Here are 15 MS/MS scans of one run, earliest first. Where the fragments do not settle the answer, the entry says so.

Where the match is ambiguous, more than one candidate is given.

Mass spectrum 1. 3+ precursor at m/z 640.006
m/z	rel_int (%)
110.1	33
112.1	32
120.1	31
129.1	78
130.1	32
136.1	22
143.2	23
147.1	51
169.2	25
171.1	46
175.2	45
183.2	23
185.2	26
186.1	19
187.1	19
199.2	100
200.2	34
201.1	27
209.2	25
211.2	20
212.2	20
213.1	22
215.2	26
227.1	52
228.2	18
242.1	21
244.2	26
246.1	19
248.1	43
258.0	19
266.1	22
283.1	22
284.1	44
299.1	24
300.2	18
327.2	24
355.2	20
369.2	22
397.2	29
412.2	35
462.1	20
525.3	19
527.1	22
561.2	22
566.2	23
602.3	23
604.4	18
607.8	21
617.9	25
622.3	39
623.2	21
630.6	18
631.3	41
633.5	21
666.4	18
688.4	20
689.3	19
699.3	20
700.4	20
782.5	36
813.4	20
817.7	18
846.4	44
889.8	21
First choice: (+26.02)-ISGAGIQESHVHDVTITK
ID confidence: strong
Calculated monoisotopic mass: 1916.9956 Da | Bonds covered: 12 of 17 | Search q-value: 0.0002 | Observed mass: 1916.996 Da
Marked peaks: 199.2 [a2], 129.1 [y1-18], 227.1 [b2], 147.1 [y1], 846.4 [y16^2], 284.1 [b3], 248.1 [y2], 622.3 [b12^2], 782.5 [y14^2], 412.2 [b5], 110.1 [imm H], 112.1 [a1], 327.2 [a4 or b7^2], 561.2 [y5], 266.1 [b3-18], 633.5 [y11^2], 889.8 [y17^2], 355.2 [b4], 462.1 [y4], 813.4 [y7], 525.3 [b6 or y9^2]

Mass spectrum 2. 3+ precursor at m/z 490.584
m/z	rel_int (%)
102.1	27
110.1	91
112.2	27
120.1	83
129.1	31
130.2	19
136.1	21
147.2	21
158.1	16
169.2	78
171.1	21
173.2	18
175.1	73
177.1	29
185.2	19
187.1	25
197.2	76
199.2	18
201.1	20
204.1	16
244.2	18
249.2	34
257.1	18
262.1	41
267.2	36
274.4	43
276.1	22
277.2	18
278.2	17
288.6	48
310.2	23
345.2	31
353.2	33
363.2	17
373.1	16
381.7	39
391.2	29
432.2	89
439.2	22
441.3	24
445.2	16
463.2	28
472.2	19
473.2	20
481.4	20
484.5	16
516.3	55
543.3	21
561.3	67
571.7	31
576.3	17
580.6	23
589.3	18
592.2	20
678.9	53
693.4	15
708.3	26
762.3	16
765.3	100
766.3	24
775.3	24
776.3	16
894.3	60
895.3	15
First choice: (+26.02)-LGIEHEGFESAVR
ID confidence: strong
Calculated monoisotopic mass: 1468.7310 Da | Bonds covered: 11 of 12 | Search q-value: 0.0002 | Observed mass: 1468.730 Da
Marked peaks: 765.3 [y7], 110.1 [imm H], 432.2 [y4], 120.1 [imm F], 169.2 [a2], 197.2 [b2], 175.1 [y1], 561.3 [y5], 894.3 [y8], 516.3 [y9^2], 274.4 [y2], 381.7 [b7^2], 353.2 [b6^2], 345.2 [y3], 112.2 [a1], 766.3 [y7 iso1], 310.2 [b3], 543.3 [y5-18], 173.2 [y3^2], 257.1 [y2-17], 576.3 [b5], 158.1 [y1-17], 895.3 [y8 iso1]

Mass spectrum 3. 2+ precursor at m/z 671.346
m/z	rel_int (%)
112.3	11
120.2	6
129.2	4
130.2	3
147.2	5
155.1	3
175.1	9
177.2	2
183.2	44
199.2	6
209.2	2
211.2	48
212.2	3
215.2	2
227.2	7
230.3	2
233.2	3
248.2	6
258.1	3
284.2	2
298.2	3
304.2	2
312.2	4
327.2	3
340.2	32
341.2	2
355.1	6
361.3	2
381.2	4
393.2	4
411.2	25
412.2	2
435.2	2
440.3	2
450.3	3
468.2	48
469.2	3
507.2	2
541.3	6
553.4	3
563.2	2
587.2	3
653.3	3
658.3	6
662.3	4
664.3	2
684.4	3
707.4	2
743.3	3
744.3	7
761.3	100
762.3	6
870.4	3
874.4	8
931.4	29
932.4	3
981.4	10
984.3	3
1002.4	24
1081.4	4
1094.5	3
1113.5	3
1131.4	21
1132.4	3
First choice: (+26.02)-LAEAGIPTQMER
ID confidence: strong
Calculated monoisotopic mass: 1340.6758 Da | Bonds covered: 10 of 11 | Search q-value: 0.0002 | Observed mass: 1340.677 Da
Marked peaks: 761.3 [y6], 211.2 [b2], 468.2 [b5], 183.2 [a2], 340.2 [b3], 931.4 [y8], 411.2 [b4], 1002.4 [y9], 1131.4 [y10], 112.3 [a1], 175.1 [y1], 874.4 [y7], 744.3 [y6-17], 762.3 [y6 iso1], 662.3 [precursor-18^2], 393.2 [b4-18], 312.2 [a3], 381.2 [y6^2], 450.3 [b5-18], 469.2 [b5 iso1], 1113.5 [y10-18], 1132.4 [y10 iso1], 743.3 [y6-18], 932.4 [y8 iso1], 440.3 [a5], 563.2 [y4], 435.2 [y3], 664.3 [y5], 304.2 [y2], 412.2 [b4 iso1]

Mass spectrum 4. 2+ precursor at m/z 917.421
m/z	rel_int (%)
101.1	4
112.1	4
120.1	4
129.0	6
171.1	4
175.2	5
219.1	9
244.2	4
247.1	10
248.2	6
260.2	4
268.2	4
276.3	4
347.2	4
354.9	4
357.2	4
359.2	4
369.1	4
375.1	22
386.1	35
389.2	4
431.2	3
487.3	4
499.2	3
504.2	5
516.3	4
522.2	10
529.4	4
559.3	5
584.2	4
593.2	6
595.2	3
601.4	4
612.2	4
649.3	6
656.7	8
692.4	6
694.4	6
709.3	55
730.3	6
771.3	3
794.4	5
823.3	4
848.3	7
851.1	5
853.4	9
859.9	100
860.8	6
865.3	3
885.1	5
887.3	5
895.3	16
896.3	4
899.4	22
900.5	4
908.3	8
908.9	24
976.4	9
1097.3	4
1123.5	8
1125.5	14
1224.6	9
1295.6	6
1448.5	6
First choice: DMQFATFQRPPEGD(-18.01)GR
ID confidence: moderate
Observed mass: 1832.827 Da
Marked peaks: 859.9 [y15^2], 709.3 [y7], 386.1 [y4], 375.1 [b3], 1125.5 [b9], 247.1 [b2], 522.2 [b4], 1224.6 [y11-17], 976.4 [y9-17], 219.1 [a2], 908.3 [precursor-18^2], 1123.5 [y10-17], 848.3 [y8-17], 593.2 [b5], 692.4 [y7-17], 694.4 [b6], 1295.6 [y12-17], 1448.5 [b12], 794.4 [y14^2], 175.2 [y1], 504.2 [b4-18], 823.3 [b7-18], 612.2 [y6], 120.1 [imm F], 357.2 [b3-18], 369.1 [y4-17], 347.2 [a3], 595.2 [y6-17], 865.3 [y8]

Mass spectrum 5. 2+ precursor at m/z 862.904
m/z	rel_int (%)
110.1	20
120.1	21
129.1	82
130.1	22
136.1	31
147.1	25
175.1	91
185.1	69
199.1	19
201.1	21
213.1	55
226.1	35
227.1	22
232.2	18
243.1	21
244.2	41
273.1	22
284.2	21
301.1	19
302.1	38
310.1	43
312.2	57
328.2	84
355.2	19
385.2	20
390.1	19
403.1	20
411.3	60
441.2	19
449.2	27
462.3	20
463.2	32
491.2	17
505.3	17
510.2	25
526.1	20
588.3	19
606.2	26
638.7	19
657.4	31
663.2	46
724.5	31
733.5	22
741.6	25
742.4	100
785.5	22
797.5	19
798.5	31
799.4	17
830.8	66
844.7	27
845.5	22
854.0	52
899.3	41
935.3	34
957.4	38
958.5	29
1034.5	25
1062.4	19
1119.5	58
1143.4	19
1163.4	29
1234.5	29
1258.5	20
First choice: (+26.02)-VSDYDGYNQFVVHR
ID confidence: strong
Calculated monoisotopic mass: 1723.7954 Da | Bonds covered: 12 of 13 | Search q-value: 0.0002 | Observed mass: 1723.793 Da
Marked peaks: 175.1 [y1], 328.2 [b3], 185.1 [a2], 411.3 [y3], 1119.5 [y9], 312.2 [y2], 213.1 [b2], 854.0 [precursor-18^2], 663.2 [b6], 310.1 [b3-18], 899.3 [y7], 463.2 [a4], 136.1 [imm Y], 657.4 [y5], 1234.5 [y10], 606.2 [b5], 510.2 [y4], 785.5 [y6], 120.1 [imm F], 110.1 [imm H], 588.3 [b5-18], 1062.4 [y8], 491.2 [b4]

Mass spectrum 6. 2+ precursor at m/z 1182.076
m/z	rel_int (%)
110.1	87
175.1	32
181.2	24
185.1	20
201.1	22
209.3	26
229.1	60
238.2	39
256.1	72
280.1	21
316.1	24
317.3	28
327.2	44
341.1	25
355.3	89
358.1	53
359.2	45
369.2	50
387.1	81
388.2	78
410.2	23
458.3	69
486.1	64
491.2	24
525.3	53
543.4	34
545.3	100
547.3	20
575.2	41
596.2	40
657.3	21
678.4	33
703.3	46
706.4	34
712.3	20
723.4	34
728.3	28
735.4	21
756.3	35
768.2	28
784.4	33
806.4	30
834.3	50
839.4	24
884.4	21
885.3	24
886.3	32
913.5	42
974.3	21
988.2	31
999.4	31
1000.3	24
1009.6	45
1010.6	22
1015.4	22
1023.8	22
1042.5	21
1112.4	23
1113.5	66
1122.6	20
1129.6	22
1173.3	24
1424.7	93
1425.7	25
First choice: NNEFNHEN(+0.98)LQLGINEAHALGK
ID confidence: weak
Other contenders: NNEFNHENLQ(+0.98)LGINEAHALGK [very weak]; NNEFN(+0.98)HENLQLGINEAHALGK [very weak]
Same sequence; the site is what is uncertain.
Observed mass: 2362.137 Da
Marked peaks for the leading candidate: 110.1 [imm H], 1113.5 [b9], 229.1 [b2], 525.3 [y5], 358.1 [b3], 1009.6 [y10], 596.2 [y6], 756.3 [b6], 706.4 [b12^2], 317.3 [y3], 728.3 [a6], 341.1 [b3-17], 1173.3 [precursor-18^2], 885.3 [b7], 1000.3 [b8], 839.4 [y8], 1010.6 [y10 iso1], 201.1 [a2], 884.4 [b15^2], 1122.6 [y11]

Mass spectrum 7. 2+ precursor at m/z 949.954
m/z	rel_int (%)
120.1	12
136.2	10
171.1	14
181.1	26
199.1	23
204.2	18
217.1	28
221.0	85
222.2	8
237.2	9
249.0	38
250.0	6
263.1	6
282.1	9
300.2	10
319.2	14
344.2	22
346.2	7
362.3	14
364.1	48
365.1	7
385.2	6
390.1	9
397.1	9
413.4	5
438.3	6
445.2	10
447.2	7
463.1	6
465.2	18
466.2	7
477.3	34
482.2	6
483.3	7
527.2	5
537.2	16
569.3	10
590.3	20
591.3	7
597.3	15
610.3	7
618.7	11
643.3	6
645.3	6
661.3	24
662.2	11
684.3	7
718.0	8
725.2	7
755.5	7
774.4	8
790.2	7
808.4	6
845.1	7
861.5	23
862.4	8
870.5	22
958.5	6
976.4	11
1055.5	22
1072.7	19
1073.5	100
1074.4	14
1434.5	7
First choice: TFDTPTYPN(+0.98)SLALSADGK
ID confidence: very strong
Chemical formula: C84H127N19O31 | Calculated monoisotopic mass: 1897.8945 Da | Bonds covered: 14 of 17 | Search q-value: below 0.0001 | Observed mass: 1897.893 Da
Marked peaks: 1073.5 [y11], 221.0 [a2], 364.1 [b3], 249.0 [b2], 477.3 [y5], 661.3 [y7], 861.5 [y9], 1055.5 [y11-18], 590.3 [y6], 465.2 [b4], 204.2 [y2], 537.2 [y11^2], 1074.4 [y11 iso1], 319.2 [y3], 120.1 [imm F], 618.7 [y12^2], 976.4 [y10], 662.2 [y7 iso1], 136.2 [imm Y], 390.1 [y4], 774.4 [y8], 862.4 [y9 iso1], 718.0 [y14^2], 346.2 [b3-18], 591.3 [y6 iso1], 447.2 [b4-18], 466.2 [b4 iso1], 365.1 [b3 iso1], 643.3 [y7-18], 808.4 [b7-18], 645.3 [b6-18], 958.5 [y10-18]

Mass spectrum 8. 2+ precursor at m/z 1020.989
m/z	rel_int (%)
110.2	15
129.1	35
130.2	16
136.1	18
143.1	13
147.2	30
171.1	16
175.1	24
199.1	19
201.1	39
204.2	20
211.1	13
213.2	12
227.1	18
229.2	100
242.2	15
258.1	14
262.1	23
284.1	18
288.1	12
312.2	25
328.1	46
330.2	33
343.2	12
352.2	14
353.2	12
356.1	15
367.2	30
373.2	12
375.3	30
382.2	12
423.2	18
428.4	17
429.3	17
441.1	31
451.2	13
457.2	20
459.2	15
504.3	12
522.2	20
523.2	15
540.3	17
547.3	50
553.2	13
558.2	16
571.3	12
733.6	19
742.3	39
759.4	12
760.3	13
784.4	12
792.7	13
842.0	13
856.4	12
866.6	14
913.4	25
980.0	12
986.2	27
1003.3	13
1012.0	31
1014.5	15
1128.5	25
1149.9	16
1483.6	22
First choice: VEVETPEENTGD(-18.01)VIGDLSR
ID confidence: strong
Chemical formula: C85H137N23O35 | Calculated monoisotopic mass: 2039.9647 Da | Bonds covered: 13 of 18 | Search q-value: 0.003 | Observed mass: 2039.963 Da
Marked peaks: 229.2 [b2], 547.3 [y5], 328.1 [b3], 201.1 [a2], 742.3 [y14^2], 1012.0 [precursor-18^2], 375.3 [y3], 913.4 [b8 or y9], 1128.5 [y11], 175.1 [y1], 262.1 [y2], 1483.6 [y14], 457.2 [b4], 429.3 [a4], 540.3 [b5-18], 558.2 [b5], 1014.5 [y10], 211.1 [b2-18], 759.4 [y7], 784.4 [b7], 856.4 [y8]

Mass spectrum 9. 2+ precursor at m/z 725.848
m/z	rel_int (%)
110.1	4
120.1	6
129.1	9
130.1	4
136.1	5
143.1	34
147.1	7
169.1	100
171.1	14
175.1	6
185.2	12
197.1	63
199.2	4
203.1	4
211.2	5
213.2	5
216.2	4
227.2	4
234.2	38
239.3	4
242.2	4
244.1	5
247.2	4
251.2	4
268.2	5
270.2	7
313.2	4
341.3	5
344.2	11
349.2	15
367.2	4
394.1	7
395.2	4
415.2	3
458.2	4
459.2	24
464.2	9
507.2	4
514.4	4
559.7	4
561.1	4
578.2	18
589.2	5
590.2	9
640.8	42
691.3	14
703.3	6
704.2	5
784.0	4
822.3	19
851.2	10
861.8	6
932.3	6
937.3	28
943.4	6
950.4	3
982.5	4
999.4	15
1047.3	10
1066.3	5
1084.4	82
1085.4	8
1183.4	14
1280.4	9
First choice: AVPVFDMLNDN(+0.98)SK
ID confidence: very strong
Chemical formula: C63H99N15O22S | Calculated monoisotopic mass: 1449.6810 Da | Bonds covered: 10 of 12 | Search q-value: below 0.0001 | Observed mass: 1449.681 Da
Marked peaks: 1084.4 [y9], 640.8 [y11^2], 234.2 [y2], 143.1 [a2], 937.3 [y8], 822.3 [y7], 578.2 [y5], 349.2 [b4-18 or y3], 171.1 [b2], 1183.4 [y10], 691.3 [y6], 1280.4 [y11], 464.2 [y4], 129.1 [y1-18], 147.1 [y1], 120.1 [imm F], 268.2 [b3], 1066.3 [y9-18], 216.2 [y2-18], 367.2 [b4], 561.1 [y5-17], 514.4 [b5]

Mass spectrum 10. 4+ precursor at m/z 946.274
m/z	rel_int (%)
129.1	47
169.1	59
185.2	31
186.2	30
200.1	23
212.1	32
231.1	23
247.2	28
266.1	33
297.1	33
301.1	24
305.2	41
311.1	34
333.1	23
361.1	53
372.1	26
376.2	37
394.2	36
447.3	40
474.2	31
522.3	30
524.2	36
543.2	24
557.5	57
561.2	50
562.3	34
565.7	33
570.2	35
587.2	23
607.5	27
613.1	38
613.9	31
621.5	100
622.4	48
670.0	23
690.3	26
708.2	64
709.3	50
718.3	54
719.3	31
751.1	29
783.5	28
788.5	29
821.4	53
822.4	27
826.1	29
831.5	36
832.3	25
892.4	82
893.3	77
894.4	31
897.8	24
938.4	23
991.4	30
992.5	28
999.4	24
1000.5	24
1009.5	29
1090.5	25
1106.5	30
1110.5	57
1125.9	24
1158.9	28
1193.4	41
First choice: KHQKPVPALNQPGGIVEK(+57.02)EAAIQVSNVAIFNAATGK
ID confidence: moderate
Observed mass: 3781.067 Da
Marked peaks: 621.5 [b11^2], 892.4 [y9], 708.2 [y7], 557.5 [b10^2], 718.3 [b6], 821.4 [y8], 561.2 [y6], 129.1 [y1-18], 305.2 [y3], 447.3 [y5], 376.2 [y4], 394.2 [b3], 266.1 [b2], 719.3 [b6 iso1], 522.3 [b4], 991.4 [y10], 751.1 [b21^3], 788.5 [b22^3], 783.5 [b15^2], 822.4 [y8 iso1], 690.3 [y7-18], 1090.5 [b20^2], 1125.9 [b21^2], 543.2 [y6-18], 897.8 [b17^2], 670.0 [b12^2]

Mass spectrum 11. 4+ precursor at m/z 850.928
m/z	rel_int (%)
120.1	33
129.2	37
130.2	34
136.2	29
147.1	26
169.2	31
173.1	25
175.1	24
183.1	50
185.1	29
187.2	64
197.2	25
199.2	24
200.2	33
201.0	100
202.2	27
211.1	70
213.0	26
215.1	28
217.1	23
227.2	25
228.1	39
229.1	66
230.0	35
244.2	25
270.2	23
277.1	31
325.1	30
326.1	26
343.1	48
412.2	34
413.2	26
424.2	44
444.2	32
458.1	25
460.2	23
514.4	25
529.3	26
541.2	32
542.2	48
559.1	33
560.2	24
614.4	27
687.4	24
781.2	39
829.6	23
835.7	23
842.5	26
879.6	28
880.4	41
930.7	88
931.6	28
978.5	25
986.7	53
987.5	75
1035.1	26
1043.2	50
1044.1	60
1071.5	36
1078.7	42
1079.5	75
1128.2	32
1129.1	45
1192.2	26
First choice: (+42.01)-DANDTGSTDVQVALLTAQINHLQGHFAEHKK
ID confidence: moderate
Observed mass: 3399.683 Da
Marked peaks: 201.0 [a2], 229.1 [b2], 986.7 [y17^2], 1043.2 [y18^2], 343.1 [b3], 1078.7 [y19^2], 412.2 [y3], 120.1 [imm F], 559.1 [b5], 1128.2 [y20^2], 541.2 [y4], 325.1 [b3-18], 879.6 [y15^2], 147.1 [y1], 1192.2 [y21^2], 458.1 [b4], 978.5 [b19^2], 460.2 [b9^2]

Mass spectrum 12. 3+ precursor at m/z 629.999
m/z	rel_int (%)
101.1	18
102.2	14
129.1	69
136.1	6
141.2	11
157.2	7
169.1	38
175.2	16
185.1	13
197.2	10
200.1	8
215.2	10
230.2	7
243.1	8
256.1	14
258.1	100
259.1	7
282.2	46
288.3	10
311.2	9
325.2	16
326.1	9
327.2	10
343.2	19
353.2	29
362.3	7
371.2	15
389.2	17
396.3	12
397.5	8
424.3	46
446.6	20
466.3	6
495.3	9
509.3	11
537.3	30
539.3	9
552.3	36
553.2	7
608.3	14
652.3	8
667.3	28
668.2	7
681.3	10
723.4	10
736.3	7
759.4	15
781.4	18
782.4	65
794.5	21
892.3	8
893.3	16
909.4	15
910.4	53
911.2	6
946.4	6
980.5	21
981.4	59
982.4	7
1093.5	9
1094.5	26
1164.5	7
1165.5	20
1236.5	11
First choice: GAEIPALAALAQN(+0.98)DYTIR
ID confidence: moderate
Other contenders: GAEIPALAALAQ(+0.98)NDYTIR [very weak]
Same sequence; the site is what is uncertain.
Observed mass: 1886.975 Da
Marked peaks for the leading candidate: 258.1 [b3], 129.1 [b2], 782.4 [y6], 981.4 [y8], 910.4 [y7], 552.3 [y4], 353.2 [b4-18], 667.3 [y5], 1094.5 [y9], 794.5 [b9], 1165.5 [y10], 343.2 [a4], 101.1 [a2], 389.2 [y3], 175.2 [y1], 893.3 [y7-17], 759.4 [y14^2], 371.2 [b4], 1236.5 [y11], 723.4 [b8], 288.3 [y2], 539.3 [b6], 652.3 [b7], 892.3 [y7-18], 553.2 [y4 iso1], 982.4 [y8 iso1], 157.2 [y1-18], 362.3 [b8^2], 668.2 [y5 iso1], 230.2 [a3], 911.2 [y7 iso1], 136.1 [imm Y]

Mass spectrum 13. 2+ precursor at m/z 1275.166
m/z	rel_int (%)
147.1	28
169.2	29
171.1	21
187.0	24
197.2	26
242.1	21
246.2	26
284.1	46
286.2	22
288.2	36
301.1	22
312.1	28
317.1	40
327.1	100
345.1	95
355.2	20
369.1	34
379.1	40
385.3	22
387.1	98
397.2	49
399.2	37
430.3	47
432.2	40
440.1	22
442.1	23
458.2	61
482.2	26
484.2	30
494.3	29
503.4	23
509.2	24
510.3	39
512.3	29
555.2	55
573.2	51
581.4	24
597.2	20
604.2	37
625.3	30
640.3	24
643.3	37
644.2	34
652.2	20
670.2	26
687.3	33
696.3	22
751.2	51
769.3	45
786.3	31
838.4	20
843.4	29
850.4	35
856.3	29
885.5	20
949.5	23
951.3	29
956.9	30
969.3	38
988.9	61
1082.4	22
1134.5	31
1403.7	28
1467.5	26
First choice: DATGIDPVSLIAFDK(+57.02)VVM(+15.99)TADAVK
ID confidence: strong
Chemical formula: C112H185N27O38S | Calculated monoisotopic mass: 2548.3095 Da | Bonds covered: 20 of 23 | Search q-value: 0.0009 | Observed mass: 2548.317 Da
Marked peaks: 327.1 [b4-18], 345.1 [b4], 988.9 [y18^2], 458.2 [b5], 555.2 [b6-18], 751.2 [y7], 573.2 [b6], 769.3 [b8], 317.1 [y3], 432.2 [y4], 969.3 [b10], 604.2 [y6], 288.2 [b3], 850.4 [y8], 1134.5 [y10], 856.3 [b9], 147.1 [y1], 246.2 [y2], 1467.5 [y13], 670.2 [b7], 187.0 [b2], 949.5 [y9], 503.4 [y5], 1082.4 [b11], 440.1 [b5-18], 652.2 [b7-18], 838.4 [b9-18]

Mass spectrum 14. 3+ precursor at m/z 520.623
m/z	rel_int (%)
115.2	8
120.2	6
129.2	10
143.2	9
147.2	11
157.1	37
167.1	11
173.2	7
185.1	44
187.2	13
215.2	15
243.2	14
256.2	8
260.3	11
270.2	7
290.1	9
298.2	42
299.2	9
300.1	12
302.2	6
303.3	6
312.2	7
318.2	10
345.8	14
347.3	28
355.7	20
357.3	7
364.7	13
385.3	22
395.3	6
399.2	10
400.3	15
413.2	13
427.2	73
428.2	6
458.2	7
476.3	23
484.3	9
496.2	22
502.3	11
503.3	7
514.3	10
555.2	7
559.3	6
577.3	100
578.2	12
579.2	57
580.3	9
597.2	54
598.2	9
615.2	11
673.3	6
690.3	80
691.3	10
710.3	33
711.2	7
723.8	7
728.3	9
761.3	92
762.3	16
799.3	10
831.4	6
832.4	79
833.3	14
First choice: (+42.01)-AALESTLAAITESLK
ID confidence: strong
Chemical formula: C68H118N16O25 | Calculated monoisotopic mass: 1558.8454 Da | Bonds covered: 14 of 14 | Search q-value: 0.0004 | Observed mass: 1558.847 Da
Marked peaks: 577.3 [y5], 761.3 [y7], 690.3 [y6], 832.4 [y8], 427.2 [b4], 597.2 [b6-18], 185.1 [b2], 298.2 [b3], 157.1 [a2], 347.3 [y3], 476.3 [y4], 496.2 [b5-18], 355.7 [b7-18^2], 762.3 [y7 iso1], 400.3 [b8^2], 833.3 [y8 iso1], 243.2 [y2-17], 345.8 [y6^2], 364.7 [b7^2], 578.2 [y5 iso1], 260.3 [y2], 167.1 [b2-18], 147.2 [y1], 615.2 [b6], 691.3 [y6 iso1], 399.2 [a4], 514.3 [b5], 799.3 [b8], 598.2 [b6-18 iso1], 728.3 [b7], 723.8 [y14^2], 458.2 [y4-18], 270.2 [a3], 428.2 [b4 iso1], 673.3 [y6-17], 559.3 [y5-18]

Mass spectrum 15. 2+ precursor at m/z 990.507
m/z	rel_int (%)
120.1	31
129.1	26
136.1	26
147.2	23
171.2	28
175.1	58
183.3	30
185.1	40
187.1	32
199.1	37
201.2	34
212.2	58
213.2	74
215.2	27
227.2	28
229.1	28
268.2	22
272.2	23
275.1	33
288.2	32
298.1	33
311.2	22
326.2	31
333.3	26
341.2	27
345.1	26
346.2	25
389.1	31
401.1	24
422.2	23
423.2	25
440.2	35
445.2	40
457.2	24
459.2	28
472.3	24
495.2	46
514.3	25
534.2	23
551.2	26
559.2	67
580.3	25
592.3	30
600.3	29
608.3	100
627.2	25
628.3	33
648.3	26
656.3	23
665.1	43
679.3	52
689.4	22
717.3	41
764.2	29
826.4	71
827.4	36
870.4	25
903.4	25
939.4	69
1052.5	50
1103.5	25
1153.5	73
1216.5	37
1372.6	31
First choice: EGD(-18.01)PNIGVIAETLTELGNR
ID confidence: moderate
Other contenders: E(-18.01)GDPNIGVIAETLTELGNR [very weak]
Same sequence; the site is what is uncertain.
Observed mass: 1978.999 Da
Marked peaks for the leading candidate: 608.3 [b6], 175.1 [y1], 495.2 [b5], 1216.5 [y11], 187.1 [b2], 1372.6 [y13], 764.2 [b8], 459.2 [y4], 648.3 [b7-17], 1103.5 [y10], 346.2 [y3], 580.3 [a6], 903.4 [y8], 272.2 [y2-17], 689.4 [y6]

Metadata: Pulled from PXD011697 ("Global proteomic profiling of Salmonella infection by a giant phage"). This one is from Salmonella phage SPN3US. The study asks whether mass spectrometry can characterise the proteome of the giant Salmonella phage SPN3US during liquid infection of Salmonella Typhimurium. Cultures were infected with phage or mock-infected with buffer and sampled at several time points after infection. Whole-cell proteins were separated by SDS-PAGE and each lane was cut into slices for LC-MS/MS. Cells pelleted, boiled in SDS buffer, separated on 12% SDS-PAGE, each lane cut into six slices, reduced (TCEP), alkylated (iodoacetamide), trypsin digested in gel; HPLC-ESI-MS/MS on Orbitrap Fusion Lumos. Conditions of this sample: material: cells; medium: M9CA medium with glucose. The digesting enzyme was trypsin. The measurements were made on Orbitrap Fusion Lumos. Low-resolution MS/MS; allow 0.5 m/z on fragment masses.